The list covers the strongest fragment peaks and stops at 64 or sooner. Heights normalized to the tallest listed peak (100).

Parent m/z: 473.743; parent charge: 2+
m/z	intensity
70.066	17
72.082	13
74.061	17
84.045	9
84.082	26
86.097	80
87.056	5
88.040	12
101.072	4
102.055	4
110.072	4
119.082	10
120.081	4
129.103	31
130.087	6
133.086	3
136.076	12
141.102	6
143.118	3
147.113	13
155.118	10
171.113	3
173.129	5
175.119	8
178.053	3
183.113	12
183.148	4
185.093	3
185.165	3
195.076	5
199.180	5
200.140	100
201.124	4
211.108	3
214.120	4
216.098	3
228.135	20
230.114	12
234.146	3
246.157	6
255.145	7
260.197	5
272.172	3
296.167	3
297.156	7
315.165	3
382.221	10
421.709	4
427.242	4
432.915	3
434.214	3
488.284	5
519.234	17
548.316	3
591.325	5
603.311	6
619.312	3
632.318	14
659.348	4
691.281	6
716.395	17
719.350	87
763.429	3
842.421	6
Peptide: NISISC[+57.0215]PR [firm]
Elemental formula: C38H67N13O13S
Calculated monoisotopic mass: 945.4702 Da
Explained intensity: 54%
Bonds covered: 5 of 7
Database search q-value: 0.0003
Organism: Saccharomyces cerevisiae
Neutral mass: 945.471 Da
Annotated peaks: y1 = 175.119, y2 = 272.172, y4 = 519.234, y5 = 632.318, y6 = 719.350, b2 = 228.135, b3 = 315.165, y2-NH3 = 255.145, b2-NH3 = 211.108, b3-H2O = 297.156, a1 = 87.056, a2 = 200.140, internal IS-CO = 173.129, internal IS-H2O = 183.113, internal IS = 201.124, P immonium = 70.066, L/I immonium = 86.097

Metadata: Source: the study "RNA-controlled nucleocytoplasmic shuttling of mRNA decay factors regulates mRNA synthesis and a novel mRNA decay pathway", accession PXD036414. Sample species: Saccharomyces cerevisiae. Conditions of this sample: treatment: anti-FLAG pull-down (bait Xrn1-FLAG); extract: SDS-PAGE in-gel tryptic digest. The peptides result from digestion with trypsin. MS instrument: Q Exactive | fragmentation: HCD.